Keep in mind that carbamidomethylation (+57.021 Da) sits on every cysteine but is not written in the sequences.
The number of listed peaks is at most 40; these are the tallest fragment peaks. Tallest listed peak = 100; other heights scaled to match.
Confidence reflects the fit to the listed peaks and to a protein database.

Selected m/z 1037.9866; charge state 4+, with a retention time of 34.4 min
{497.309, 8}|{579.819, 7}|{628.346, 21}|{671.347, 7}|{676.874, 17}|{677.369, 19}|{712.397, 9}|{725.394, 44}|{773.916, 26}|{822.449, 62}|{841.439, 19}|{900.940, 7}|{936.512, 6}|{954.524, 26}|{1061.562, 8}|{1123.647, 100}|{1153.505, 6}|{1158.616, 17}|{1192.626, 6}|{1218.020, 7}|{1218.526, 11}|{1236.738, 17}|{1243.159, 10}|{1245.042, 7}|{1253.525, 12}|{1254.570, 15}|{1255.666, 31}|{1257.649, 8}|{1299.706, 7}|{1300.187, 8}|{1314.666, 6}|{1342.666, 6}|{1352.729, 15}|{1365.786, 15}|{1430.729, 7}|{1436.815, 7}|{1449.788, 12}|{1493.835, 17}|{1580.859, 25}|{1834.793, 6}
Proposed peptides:
- GLDDIEM[+15.9949]DDVDMDRVVGLDGEEAPPPPPPPAQGITAFTR (low)
- GLDDIEMDDVDM[+15.9949]DRVVGLDGEEAPPPPPPPAQGITAFTR (low)
The doubt is over which residue is modified.
Neutral mass: 4147.917 Da
Assignments (first sequence): 1061.56 (y(10)); 1158.62 (y(11) +P); 579.82 (y(11)^2+); 1255.67 (y(12) +P); 628.35 (y(12)^2+); 1352.73 (y(13) +P); 676.87 (y(13)^2+); 1449.79 (y(14) +P); 725.39 (y(14)^2+); 773.92 (y(15)^2+ +P); 822.45 (y(16)^2+ +P); 1834.79 (b(16)); 1153.51 (b(21)^2+); 1218.02 (b(22)^2+ +E); 1253.53 (b(23)^2+ +A); 1245.04 (b(23)-NH3^2+); 1218.53 (b(22)^2+ 13C)

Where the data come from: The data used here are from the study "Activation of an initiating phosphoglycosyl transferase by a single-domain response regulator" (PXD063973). The sample was sourced from Myxococcus xanthus DK 1622. Experimental condition: strain: DK1622 background; material: cells. Digestion protease: trypsin. Measured on Orbitrap Exploris 480 (HCD).